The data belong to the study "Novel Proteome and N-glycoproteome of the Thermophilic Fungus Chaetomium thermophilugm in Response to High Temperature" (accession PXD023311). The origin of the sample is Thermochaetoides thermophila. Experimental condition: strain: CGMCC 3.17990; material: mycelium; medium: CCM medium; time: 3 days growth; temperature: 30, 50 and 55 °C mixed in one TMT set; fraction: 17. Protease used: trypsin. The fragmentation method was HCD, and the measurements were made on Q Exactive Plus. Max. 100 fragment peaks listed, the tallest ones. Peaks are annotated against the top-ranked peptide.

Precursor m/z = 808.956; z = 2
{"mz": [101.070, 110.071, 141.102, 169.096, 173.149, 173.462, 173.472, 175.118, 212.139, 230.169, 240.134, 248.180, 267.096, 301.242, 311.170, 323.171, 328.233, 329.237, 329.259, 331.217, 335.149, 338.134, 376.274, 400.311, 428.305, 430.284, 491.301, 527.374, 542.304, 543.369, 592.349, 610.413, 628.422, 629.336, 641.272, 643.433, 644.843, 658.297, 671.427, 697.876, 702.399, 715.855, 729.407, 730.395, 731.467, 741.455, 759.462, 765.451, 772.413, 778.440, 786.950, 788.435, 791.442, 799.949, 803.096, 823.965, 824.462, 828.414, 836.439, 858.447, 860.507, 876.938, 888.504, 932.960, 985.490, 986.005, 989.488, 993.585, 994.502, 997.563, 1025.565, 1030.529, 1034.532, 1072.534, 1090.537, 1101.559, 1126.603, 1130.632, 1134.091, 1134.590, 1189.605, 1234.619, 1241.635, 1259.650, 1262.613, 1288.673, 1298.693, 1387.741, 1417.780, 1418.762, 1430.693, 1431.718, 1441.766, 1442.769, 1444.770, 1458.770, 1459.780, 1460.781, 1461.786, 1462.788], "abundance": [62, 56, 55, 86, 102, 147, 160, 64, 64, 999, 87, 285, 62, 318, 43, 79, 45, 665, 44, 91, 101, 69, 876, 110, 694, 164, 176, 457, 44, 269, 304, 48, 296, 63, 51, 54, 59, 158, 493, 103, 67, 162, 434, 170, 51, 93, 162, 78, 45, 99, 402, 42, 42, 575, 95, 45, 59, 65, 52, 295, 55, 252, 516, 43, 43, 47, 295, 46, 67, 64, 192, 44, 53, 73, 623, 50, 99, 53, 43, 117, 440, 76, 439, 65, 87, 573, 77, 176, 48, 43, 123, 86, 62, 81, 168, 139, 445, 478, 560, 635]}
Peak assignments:
110.071 immonium H
230.169 whole tag
301.242 a1
329.237 b1
376.274 y1
400.311 a2
428.305 b2
491.301 y2
527.374 b3
592.349 y3
610.413 b4-H2O
628.422 b4
644.843 y9²⁺
729.407 y4
731.467 a5
741.455 b5-H2O
759.462 b5
799.949 p-H2O²⁺
858.447 y5
860.507 a6
888.504 b6
989.488 y6
997.563 a7
1025.565 b7
1072.534 y7-H2O
1090.537 y7
1126.603 b8
1189.605 y8
1241.635 b9
1288.673 y9
Suggested sequence: [TMT6plex]-VVVTMEHTDK[TMT6plex] (almost certain, 99%)
Modifications: a TMT 6/10/11-plex tag on the N-terminus and a TMT 6/10/11-plex tag on K10
Molecular formula: C65[13C]8H123N15[15N]2O21S
Calculated monoisotopic mass: 1615.9009 Da
Cleavages seen: 9 of 9
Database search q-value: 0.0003
Source protein: Succinyl-CoA:3-ketoacid-coenzyme A transferase (CTHT_0017510, G0S2K1)
Taxon: Chaetomium thermophilum
Order taken from the database: none